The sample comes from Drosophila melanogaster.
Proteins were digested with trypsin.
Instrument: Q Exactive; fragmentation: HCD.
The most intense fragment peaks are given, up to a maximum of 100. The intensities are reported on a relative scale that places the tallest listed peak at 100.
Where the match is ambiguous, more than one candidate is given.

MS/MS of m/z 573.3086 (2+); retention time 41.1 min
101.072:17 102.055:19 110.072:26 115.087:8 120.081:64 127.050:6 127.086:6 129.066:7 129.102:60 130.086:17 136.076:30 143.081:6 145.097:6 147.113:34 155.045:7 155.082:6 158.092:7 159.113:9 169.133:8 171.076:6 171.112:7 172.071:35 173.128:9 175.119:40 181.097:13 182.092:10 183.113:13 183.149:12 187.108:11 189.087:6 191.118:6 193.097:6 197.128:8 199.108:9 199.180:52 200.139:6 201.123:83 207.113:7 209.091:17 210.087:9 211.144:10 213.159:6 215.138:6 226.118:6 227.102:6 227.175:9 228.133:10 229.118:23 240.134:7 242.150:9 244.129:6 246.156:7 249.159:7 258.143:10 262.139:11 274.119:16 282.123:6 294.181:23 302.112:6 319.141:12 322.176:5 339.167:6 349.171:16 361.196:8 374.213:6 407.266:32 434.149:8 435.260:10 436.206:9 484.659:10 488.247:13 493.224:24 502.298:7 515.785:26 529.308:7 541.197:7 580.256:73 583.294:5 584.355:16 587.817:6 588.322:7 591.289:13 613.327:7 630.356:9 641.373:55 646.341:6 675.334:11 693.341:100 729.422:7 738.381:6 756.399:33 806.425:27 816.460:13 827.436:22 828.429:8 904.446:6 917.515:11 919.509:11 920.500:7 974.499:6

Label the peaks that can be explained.
147.113 -> y1 +K | 262.139 -> y2 +D | 349.171 -> y3 +S | 436.206 -> y4 +S | 493.224 -> y5 +G | 580.256 -> y6 +S | 693.341 -> y7 +L | 806.425 -> y8 +I | 919.509 -> y9 +L | 227.102 -> b2 +EP | 129.102 -> y1-18 | 130.086 -> y1-17 | 244.129 -> y2-18 | 675.334 -> y7-18 | 209.091 -> b2-18 | 322.176 -> b3-18 | 435.260 -> b4-18 | 102.055 -> a1 | 199.108 -> a2 | 240.134 -> int LSG-18 | 258.143 -> int LSG

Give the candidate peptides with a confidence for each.
EPLILSGSSDK
Estimated probability: 99%

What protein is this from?
U5 small nuclear ribonucleoprotein 40 kDa protein (Dmel\CG3436, Q9VPL0), residues 328 to 338.

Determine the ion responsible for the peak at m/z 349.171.
Peak at m/z 349.171, assigned y3: the last 3 residues (SDK), charge 1+.

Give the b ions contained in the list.
b2.